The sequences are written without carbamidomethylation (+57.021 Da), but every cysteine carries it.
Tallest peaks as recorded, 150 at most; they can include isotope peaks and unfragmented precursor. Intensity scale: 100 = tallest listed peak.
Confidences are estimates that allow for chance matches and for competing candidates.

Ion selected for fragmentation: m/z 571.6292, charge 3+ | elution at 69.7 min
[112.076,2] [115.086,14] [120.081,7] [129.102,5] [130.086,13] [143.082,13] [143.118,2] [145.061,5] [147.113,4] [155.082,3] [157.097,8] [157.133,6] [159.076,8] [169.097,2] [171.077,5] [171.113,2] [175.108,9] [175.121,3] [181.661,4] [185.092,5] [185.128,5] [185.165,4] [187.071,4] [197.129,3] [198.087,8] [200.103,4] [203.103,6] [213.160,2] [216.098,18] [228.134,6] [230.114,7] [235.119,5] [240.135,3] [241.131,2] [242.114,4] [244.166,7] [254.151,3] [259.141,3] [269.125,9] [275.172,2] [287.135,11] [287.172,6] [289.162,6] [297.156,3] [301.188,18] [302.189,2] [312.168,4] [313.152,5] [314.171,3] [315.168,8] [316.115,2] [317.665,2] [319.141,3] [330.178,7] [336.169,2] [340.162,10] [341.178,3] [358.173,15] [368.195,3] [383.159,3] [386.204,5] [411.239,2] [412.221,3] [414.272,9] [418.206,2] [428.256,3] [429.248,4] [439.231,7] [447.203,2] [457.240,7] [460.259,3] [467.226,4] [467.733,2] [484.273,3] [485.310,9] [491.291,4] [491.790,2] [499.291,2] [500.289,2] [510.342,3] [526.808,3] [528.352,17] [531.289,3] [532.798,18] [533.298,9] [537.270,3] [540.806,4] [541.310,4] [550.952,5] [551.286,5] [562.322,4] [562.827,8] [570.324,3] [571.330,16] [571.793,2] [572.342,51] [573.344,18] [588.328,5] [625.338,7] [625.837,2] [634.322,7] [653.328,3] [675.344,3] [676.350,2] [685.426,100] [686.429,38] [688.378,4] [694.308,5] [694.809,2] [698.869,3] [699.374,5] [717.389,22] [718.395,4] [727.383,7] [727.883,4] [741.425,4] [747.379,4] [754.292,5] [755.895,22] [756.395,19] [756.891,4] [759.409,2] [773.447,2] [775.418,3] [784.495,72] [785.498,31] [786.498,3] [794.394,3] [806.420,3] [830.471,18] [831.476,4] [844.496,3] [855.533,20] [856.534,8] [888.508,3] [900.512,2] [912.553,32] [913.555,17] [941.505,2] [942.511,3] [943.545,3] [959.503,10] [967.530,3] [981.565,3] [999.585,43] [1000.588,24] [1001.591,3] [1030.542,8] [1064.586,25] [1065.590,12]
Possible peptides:
1. TTGGFGQPHLSVIENR (prob. 0.99)
Modified residues: none; Mass error: +0.9 ppm; Share of listed intensity explained: 19%; Species: Mycobacterium tuberculosis; Precursor neutral mass: 1711.866 Da
Peak annotations:
immonium F 120.081
a2 175.108
y1 175.121
b2-H2O 185.092
b2 203.103
b3-H2O 242.114
y2 289.162
y3 418.206
y8++ 484.273
y4 531.289
y9++ 532.798
y9++ 13C 533.298
y11++ 625.338
y11++ 13C 625.837
y12++ 698.869
y6-H2O 699.374
y6 717.389
y6 13C 718.395
y13++ 727.383
y13++ 13C 727.883
y14-NH3++ 747.379
y14++ 755.895
y14++ 13C 756.395
y14++ 13C2 756.891
y15++ 806.420
y7 830.471
y7 13C 831.476
y8 967.530
y9 1064.586
y9 13C 1065.590
Probable second peptide in the scan: AASGAVLSALGPK, charge 2, m/z 571.33; its peaks: b2 143.082, y1 147.113, b3 230.114, y2 244.166, b4 287.135, y3 301.188, b5 358.173, y4 414.272, b6 457.240, y5 485.310, b7 570.324, y6 572.342, y7 685.426, y8 784.495, y9 855.533, y10 912.553, y11 999.585

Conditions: Species: Mycobacterium tuberculosis H37Rv. Proteolysis was carried out with trypsin. The mass spectrometer used for acquisition was Orbitrap Eclipse.